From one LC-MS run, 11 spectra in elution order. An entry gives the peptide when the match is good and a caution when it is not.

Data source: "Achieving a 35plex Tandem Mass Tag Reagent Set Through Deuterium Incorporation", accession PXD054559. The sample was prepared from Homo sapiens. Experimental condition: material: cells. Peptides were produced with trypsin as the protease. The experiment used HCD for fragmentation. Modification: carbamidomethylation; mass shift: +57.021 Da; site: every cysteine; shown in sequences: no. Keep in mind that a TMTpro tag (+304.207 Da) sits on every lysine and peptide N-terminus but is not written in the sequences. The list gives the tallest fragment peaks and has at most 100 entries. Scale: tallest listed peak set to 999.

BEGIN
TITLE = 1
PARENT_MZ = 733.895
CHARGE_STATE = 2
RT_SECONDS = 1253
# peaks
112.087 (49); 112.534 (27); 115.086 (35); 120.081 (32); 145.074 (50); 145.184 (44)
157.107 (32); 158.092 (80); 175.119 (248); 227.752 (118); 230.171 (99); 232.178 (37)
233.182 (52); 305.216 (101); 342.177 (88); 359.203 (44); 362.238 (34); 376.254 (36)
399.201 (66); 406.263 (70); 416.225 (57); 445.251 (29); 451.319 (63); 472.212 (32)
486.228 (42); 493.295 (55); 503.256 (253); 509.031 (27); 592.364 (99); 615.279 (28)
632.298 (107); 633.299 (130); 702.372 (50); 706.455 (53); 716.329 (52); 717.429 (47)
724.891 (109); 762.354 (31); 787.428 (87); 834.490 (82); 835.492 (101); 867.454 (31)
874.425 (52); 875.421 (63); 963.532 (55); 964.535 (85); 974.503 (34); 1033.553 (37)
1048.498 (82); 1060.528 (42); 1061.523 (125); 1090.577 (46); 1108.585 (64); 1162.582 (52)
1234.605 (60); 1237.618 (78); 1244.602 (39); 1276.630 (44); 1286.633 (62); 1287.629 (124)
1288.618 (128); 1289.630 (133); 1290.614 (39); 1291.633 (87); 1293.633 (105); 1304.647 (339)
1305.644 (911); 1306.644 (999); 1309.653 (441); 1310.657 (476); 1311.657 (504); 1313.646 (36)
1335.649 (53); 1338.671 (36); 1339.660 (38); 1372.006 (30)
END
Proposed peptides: {"TSVLEESGPSR with an M+1 precursor": "99%"}
Organism: Homo sapiens
Marked peaks:
y1 +R 175.119
y3 +PS 359.203
y4 +G 416.225
y5 +S 503.256
y6 +E 632.298
y8 +LE 874.425
y10 +SV 1060.528
b1 +T 406.263
b2 +S 493.295
b3 +V 592.364
b5 +LE 834.490
b6 +E 963.532
y1-H2O 157.107
y1-NH3 158.092
y3-NH3 342.177
y4-NH3 399.201
y5-NH3 486.228
y6-NH3 615.279
imm(R-NH3) 112.087
whole tag 305.216
y6 iso1 633.299
b5 iso1 835.492
y8 iso1 875.421
b6 iso1 964.535
y10 iso1 1061.523

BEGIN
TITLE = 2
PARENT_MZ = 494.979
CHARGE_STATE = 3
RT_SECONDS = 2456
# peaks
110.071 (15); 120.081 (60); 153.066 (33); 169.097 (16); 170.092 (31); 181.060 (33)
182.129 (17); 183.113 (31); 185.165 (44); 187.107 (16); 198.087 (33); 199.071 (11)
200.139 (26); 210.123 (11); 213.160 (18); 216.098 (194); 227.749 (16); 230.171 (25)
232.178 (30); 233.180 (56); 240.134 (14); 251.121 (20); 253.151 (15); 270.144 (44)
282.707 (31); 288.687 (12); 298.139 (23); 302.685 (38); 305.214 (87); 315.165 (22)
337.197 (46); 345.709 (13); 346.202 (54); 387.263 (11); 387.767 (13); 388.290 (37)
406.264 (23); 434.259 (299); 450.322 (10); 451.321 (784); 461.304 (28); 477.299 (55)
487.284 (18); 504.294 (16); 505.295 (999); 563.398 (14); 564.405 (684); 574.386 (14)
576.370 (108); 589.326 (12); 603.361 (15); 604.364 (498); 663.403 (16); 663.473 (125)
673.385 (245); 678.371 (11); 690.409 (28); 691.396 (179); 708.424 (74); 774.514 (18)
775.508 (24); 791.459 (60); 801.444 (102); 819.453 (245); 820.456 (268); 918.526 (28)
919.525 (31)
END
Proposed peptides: {"EAVSQVLK with an M+1 precursor": "99%"}
Organism: Homo sapiens
Marked peaks:
y1 +K 451.321
y2 +L 564.405
y2++ 282.707
y3 +V 663.473
b1 +E 434.259
b2 +A 505.295
b3 +V 604.364
b4 +S 691.396
b5 +Q 819.453
b6 +V 918.526
b2-H2O 487.284
b4-H2O 673.385
b5-H2O 801.444
a1 406.264
a2 477.299
a3 576.370
a4 663.403
a5 791.459
int(VS-H2O) 169.097
int(VL-CO) 185.165
int(VS) 187.107
int(SQ-H2O) 198.087
int(VL) 213.160
int(SQ) 216.098
int(VSQ) 315.165
whole tag 305.214
b5 iso1 820.456
b6 iso1 919.525

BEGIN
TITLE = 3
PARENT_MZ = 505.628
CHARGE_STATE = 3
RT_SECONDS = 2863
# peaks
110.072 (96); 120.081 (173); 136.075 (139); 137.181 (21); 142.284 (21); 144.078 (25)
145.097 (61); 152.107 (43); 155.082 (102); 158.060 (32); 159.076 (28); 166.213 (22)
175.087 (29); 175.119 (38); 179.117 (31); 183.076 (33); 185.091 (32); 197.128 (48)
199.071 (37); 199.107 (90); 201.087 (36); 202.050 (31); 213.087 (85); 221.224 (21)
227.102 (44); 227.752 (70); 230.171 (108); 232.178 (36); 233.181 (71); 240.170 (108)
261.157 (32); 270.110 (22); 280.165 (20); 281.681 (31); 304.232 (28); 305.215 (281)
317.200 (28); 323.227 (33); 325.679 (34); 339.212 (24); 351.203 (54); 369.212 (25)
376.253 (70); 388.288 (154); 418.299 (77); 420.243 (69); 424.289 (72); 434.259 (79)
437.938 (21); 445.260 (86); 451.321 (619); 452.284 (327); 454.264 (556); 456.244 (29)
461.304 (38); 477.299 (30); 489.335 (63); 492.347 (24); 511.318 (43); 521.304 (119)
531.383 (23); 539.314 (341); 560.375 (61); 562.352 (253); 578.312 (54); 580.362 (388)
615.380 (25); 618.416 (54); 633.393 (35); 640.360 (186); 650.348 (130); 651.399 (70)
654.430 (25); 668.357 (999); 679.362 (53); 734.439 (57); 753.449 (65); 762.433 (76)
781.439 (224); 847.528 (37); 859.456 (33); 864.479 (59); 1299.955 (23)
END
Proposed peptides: unassigned

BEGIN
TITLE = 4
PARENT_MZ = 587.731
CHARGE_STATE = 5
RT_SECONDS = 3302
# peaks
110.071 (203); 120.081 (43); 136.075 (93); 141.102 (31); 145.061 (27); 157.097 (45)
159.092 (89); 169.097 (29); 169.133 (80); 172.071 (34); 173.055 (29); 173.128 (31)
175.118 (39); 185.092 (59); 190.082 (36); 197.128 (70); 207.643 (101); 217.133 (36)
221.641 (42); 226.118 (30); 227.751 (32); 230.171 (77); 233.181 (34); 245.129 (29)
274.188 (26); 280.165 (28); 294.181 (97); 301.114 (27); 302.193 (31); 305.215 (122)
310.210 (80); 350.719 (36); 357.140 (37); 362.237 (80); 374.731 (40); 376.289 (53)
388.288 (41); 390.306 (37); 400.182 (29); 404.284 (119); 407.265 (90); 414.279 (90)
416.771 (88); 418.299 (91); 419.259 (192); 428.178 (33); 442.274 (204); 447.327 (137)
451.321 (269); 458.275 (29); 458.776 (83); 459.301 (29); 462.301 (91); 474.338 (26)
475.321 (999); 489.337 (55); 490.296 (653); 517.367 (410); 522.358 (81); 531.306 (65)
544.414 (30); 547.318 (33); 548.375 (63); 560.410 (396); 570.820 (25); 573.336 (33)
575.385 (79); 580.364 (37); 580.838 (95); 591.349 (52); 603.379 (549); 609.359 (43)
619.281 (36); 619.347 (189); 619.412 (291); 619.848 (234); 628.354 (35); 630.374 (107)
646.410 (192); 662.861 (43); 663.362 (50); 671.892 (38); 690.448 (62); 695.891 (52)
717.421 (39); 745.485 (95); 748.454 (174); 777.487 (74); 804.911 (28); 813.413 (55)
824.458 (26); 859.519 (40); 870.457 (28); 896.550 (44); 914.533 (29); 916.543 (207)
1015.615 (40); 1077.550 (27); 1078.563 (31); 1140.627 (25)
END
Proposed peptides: {"NALPPVLTTVN[+0.9840]GQSPPEHSAPAK": "80%"}
Marked peaks:
y1 +K 451.321
y2 +A 522.358
y3 +P 619.412
y3++ 310.210
y4 +A 690.448
y5 +S 777.487
y6 +H 914.533
y8 +PE 1140.627
y8++ 570.820
y9++ +P 619.347
y10++ +S 662.861
b1 +N 419.259
b2 +A 490.296
b3 +L 603.379
b6 +PPV 896.550
a2 462.301
a3 575.385
int(PPV) 294.181
int(N[+0.9840]GQ) 301.114
int(VN[+0.9840]GQ) 400.182
int(LPPV) 407.265
int(PPVLTT) 609.359
int(PPEHSA) 619.281
imm(H) 110.071
whole tag 305.215
y9++ iso1 619.848
y10++ iso1 663.362

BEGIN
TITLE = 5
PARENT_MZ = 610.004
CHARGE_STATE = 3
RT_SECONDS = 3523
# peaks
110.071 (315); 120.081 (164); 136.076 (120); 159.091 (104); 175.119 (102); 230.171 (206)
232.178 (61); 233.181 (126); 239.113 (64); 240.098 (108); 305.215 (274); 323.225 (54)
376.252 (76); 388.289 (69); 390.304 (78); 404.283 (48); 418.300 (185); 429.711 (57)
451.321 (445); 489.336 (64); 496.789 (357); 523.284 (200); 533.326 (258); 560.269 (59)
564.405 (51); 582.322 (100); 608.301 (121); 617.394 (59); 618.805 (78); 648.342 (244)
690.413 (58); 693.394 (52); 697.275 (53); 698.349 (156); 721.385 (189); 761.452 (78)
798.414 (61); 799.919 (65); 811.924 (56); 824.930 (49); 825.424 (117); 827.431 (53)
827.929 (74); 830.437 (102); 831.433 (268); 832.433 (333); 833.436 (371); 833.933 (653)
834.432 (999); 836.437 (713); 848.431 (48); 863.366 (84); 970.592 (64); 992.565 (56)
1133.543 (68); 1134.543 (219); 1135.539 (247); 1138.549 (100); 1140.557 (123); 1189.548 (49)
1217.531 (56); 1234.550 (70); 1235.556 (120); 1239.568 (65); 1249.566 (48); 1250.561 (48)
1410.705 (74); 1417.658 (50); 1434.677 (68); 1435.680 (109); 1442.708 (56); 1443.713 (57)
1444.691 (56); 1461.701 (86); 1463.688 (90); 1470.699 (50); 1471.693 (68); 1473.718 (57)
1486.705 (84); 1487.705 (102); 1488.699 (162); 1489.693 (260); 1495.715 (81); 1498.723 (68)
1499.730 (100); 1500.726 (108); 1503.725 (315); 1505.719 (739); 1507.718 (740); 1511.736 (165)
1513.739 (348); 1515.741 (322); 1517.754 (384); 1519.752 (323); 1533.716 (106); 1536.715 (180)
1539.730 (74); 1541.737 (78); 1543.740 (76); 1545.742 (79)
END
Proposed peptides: unknown

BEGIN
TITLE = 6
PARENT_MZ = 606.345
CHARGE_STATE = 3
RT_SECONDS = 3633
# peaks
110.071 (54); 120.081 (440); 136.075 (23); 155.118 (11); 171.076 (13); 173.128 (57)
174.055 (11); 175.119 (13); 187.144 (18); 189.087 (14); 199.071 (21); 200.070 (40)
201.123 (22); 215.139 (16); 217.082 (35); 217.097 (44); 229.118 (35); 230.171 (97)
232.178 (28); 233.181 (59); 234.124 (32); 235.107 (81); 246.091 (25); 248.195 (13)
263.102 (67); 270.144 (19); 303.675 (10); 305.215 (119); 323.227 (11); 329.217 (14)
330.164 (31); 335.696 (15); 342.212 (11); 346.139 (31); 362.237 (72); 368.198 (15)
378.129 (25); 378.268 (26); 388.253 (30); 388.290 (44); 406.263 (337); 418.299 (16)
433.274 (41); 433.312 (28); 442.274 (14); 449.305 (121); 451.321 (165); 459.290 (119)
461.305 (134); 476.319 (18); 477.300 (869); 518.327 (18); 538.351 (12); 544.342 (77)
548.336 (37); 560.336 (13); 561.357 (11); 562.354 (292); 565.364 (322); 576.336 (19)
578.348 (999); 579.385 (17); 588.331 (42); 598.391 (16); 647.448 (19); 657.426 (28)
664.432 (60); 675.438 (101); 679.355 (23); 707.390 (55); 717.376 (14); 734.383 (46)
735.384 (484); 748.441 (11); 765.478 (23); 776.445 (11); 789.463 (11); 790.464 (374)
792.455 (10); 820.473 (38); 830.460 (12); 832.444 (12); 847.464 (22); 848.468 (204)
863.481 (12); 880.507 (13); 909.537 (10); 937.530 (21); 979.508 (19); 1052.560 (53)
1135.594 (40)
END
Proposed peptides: {"GVTIDFDTVNK": "90%"}
Organism: Homo sapiens
Marked peaks:
y1 +K 451.321
y2 +N 565.364
y3 +V 664.432
y4 +T 765.478
y5 +D 880.507
b1 +G 362.237
b2 +V 461.305
b3 +T 562.354
b4 +I 675.438
b5 +D 790.464
b6 +F 937.530
b7 +D 1052.560
y2-NH3 548.336
y5-NH3 863.481
b3-H2O 544.342
b4-H2O 657.426
b8-H2O 1135.594
a2 433.312
a6 909.537
int(TID) 330.164
int(DFD) 378.129
imm(F) 120.081
whole tag 305.215

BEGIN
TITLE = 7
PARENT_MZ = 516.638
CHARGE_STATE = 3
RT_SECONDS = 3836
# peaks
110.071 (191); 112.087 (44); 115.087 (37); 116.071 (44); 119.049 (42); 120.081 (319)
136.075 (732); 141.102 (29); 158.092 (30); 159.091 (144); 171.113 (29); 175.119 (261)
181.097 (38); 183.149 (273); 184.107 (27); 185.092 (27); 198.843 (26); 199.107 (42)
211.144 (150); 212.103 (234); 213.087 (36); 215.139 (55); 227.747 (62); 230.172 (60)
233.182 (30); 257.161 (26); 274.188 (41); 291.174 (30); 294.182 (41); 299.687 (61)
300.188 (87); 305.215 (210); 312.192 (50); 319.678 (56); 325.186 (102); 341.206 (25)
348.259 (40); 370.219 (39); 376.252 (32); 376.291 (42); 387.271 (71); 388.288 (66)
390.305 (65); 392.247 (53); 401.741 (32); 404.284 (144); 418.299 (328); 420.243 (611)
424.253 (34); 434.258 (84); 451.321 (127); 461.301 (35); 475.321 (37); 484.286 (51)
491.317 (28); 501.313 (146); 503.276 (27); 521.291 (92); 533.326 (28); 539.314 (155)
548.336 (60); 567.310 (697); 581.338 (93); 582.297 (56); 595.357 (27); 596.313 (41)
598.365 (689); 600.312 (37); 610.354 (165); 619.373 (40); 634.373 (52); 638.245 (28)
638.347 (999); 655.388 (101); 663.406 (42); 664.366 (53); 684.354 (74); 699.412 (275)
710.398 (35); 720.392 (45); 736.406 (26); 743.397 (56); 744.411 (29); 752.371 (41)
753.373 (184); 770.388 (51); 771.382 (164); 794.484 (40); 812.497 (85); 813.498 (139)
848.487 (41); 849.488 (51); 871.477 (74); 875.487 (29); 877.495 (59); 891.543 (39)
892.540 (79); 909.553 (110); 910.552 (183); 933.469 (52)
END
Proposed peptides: {"DFAPLTPNIVR with an M+1 precursor": "99%"}
Organism: Homo sapiens
Marked peaks:
y1 +R 175.119
y2 +V 274.188
y3 +I 387.271
y4 +N 501.313
y5 +P 598.365
y5++ 299.687
y6 +T 699.412
y7 +L 812.497
y8 +P 909.553
b1 +D 420.243
b2 +F 567.310
b3 +A 638.347
b5 +PL 848.487
y1-NH3 158.092
y2-NH3 257.161
y4-NH3 484.286
y5-NH3 581.338
y5-NH3++ 291.174
y6-H2O++ 341.206
y7-H2O 794.484
y8-H2O 891.543
a1 392.247
a2 539.314
a3 610.354
int(TP-CO) 171.113
int(TP-H2O) 181.097
int(PL-CO) 183.149
int(PN-CO) 184.107
int(TP) 199.107
int(PL) 211.144
int(PN) 212.103
int(LT) 215.139
int(PLT-H2O) 294.182
int(PLT) 312.192
int(PNI) 325.186
int(PNIV) 424.253
imm(R-NH3) 112.087
imm(F) 120.081
whole tag 305.215
y5++ iso1 300.188
y7 iso1 813.498
b5 iso1 849.488
y8-H2O iso1 892.540
y8 iso1 910.552

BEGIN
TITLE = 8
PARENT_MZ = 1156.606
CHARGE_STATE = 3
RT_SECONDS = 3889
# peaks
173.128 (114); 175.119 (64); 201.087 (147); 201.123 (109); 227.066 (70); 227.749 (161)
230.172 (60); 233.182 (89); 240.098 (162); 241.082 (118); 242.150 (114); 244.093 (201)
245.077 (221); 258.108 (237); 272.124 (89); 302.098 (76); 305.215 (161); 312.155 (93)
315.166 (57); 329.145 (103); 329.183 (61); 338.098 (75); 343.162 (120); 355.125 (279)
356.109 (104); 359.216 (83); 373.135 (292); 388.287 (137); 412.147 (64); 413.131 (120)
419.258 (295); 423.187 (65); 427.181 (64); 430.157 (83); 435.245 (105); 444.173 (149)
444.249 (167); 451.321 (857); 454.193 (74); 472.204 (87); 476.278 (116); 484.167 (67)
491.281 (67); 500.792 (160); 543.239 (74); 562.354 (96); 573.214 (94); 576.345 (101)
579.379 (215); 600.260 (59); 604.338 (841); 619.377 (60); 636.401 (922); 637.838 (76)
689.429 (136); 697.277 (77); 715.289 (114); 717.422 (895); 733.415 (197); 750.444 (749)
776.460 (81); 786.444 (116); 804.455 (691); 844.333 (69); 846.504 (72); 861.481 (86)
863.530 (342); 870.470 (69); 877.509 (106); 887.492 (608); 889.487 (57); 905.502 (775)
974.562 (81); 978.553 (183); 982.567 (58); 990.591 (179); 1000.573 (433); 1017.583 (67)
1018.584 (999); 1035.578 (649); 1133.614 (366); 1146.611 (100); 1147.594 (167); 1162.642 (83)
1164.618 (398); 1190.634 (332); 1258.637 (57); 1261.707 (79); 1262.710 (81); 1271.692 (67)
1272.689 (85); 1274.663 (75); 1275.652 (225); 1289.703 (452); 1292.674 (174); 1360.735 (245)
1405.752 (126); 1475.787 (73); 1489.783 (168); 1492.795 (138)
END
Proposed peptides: {"NGQLSTIN[+0.9840]GVAEQDELSLQEGDLNGQK with an M+1 precursor": "90%"}
Organism: Homo sapiens
Marked peaks:
y1 +K 451.321
y2 +Q 579.379
y3 +G 636.401
y4 +N 750.444
y5 +L 863.530
y6 +D 978.553
y7 +G 1035.578
y8 +E 1164.618
y9 +Q 1292.674
y10 +L 1405.752
y11 +S 1492.795
b1 +N 419.258
b2 +G 476.278
b3 +Q 604.338
b4 +L 717.422
b5 +S 804.455
b6 +T 905.502
b7 +I 1018.584
b8 +N[+0.9840] 1133.614
b9 +G 1190.634
b10 +V 1289.703
b11 +A 1360.735
b12 +E 1489.783
y2-NH3 562.354
y3-NH3 619.377
y4-NH3 733.415
y5-NH3 846.504
y8-H2O 1146.611
y8-NH3 1147.594
y9-H2O 1274.663
y9-NH3 1275.652
y9-H2O++ 637.838
b5-H2O 786.444
b6-H2O 887.492
b7-H2O 1000.573
b10-H2O 1271.692
a3 576.345
a4 689.429
a5 776.460
a6 877.509
a7 990.591
a9 1162.642
a10 1261.707
int(LS-CO) 173.128
int(AE) 201.087
int(LS) 201.123
int(DE-H2O) 227.066
int(EQ-H2O) 240.098
int(QL) 242.150
int(QD) 244.093
int(DE) 245.077
int(EQ) 258.108
int(N[+0.9840]GV) 272.124
int(EGD) 302.098
int(AEQ) 329.145
int(QLS) 329.183
int(DLN) 343.162
int(EQD-H2O) 355.125
int(EQD) 373.135
int(QEGD) 430.157
int(AEQD) 444.173
whole tag 305.215
a10 iso1 1262.710
b10-H2O iso1 1272.689

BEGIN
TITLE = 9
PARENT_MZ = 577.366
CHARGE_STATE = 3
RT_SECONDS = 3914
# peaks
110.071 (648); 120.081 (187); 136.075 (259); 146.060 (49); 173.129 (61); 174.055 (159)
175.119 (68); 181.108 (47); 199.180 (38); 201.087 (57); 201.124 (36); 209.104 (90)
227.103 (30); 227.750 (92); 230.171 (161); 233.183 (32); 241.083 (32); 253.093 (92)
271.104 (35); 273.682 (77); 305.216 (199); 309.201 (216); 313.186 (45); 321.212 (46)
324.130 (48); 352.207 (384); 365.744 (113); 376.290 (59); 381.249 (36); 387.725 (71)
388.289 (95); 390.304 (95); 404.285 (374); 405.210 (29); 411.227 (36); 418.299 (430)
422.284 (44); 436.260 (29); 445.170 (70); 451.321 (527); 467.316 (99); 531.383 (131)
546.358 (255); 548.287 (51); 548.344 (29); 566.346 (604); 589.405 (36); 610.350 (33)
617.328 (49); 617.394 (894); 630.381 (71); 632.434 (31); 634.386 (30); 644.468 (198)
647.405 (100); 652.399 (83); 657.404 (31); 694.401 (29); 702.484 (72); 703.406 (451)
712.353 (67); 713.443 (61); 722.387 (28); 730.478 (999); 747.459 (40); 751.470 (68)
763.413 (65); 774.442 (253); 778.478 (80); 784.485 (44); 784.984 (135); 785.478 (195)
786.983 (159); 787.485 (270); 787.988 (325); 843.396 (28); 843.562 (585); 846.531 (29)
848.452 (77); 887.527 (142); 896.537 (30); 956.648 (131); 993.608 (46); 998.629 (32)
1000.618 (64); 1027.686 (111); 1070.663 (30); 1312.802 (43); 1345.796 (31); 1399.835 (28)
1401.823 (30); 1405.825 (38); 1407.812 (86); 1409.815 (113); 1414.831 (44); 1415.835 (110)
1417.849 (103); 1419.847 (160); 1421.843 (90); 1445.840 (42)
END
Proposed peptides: {"IQALLLAHDK": "99%"}
Organism: Homo sapiens
Marked peaks:
y1 +K 451.321
y2 +D 566.346
y3 +H 703.406
y3++ 352.207
y4 +A 774.442
y4++ 387.725
y5 +L 887.527
y6 +L 1000.618
y9 +QAL 1312.802
b1 +I 418.299
b2 +Q 546.358
b3 +A 617.394
b4 +L 730.478
b5 +L 843.562
b6 +L 956.648
b7 +A 1027.686
a1 390.304
a3 589.405
a4 702.484
int(AH-CO) 181.108
int(AH) 209.104
int(HD) 253.093
int(QAL) 313.186
int(AHD) 324.130
imm(H) 110.071
whole tag 305.216

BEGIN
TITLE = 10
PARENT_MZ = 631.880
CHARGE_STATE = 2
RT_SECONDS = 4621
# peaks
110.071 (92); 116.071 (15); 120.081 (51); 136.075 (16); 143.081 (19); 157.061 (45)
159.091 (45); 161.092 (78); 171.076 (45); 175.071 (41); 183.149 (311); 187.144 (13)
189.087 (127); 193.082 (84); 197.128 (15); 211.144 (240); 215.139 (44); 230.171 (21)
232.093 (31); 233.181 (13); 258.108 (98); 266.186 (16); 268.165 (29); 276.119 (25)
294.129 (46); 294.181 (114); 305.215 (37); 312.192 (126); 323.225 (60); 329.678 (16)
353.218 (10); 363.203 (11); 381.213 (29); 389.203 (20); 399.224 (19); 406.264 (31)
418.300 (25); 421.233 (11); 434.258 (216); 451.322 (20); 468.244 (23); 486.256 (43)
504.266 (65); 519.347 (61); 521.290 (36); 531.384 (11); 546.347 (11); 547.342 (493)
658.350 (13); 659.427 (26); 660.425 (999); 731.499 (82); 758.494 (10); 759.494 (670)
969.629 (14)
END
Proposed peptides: {"ELLVPLTSS": "99%"}
Organism: Homo sapiens
Marked peaks:
y2 +SS 193.082
y3 +T 294.129
y5 +PL 504.266
b1 +E 434.258
b2 +L 547.342
b3 +L 660.425
b4 +V 759.494
b6 +PL 969.629
y2-H2O 175.071
y3-H2O 276.119
y4-H2O 389.203
y5-H2O 486.256
a1 406.264
a2 519.347
a4 731.499
int(TS-CO) 161.092
int(TS-H2O) 171.076
int(PL-CO) 183.149
int(LT-CO) 187.144
int(TS) 189.087
int(VP) 197.128
int(PL) 211.144
int(LT) 215.139
int(PLT-H2O) 294.181
int(PLT) 312.192
int(PLTS) 399.224
whole tag 305.215

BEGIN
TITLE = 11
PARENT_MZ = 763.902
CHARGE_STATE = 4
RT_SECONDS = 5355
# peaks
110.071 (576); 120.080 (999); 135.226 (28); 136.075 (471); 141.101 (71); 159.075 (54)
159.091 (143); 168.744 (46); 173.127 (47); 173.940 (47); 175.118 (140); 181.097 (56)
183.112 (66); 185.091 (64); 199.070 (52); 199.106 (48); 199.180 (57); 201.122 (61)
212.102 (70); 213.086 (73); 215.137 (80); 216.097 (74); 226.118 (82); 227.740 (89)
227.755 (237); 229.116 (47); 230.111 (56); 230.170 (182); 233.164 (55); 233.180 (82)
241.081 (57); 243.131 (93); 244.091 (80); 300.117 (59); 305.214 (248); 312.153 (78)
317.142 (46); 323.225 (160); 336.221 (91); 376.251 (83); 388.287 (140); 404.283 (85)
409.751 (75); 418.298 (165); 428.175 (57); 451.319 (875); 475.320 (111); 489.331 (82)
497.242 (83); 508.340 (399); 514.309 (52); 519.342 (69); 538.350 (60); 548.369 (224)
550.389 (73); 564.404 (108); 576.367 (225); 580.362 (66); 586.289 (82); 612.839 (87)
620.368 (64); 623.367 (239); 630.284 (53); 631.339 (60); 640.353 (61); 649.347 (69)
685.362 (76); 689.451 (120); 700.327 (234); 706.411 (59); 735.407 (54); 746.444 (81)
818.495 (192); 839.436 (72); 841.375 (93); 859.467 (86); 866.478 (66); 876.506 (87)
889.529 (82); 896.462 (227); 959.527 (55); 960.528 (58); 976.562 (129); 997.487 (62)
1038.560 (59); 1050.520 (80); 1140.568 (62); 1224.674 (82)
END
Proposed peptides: {"AVTLEASFTPDSQFIMIGSEDGK with an M+1 precursor": "98%"}
Organism: Homo sapiens
Marked peaks:
y1 +K 451.319
y2 +G 508.340
y3 +D 623.367
y5 +SE 839.436
y6 +G 896.462
b1 +A 376.251
b2 +V 475.320
b3 +T 576.367
b4 +L 689.451
b5 +E 818.495
b6 +A 889.529
b7 +S 976.562
b9 +FT 1224.674
a3 548.369
int(PDS) 300.117
int(PDSQ) 428.175
imm(F) 120.080
whole tag 305.214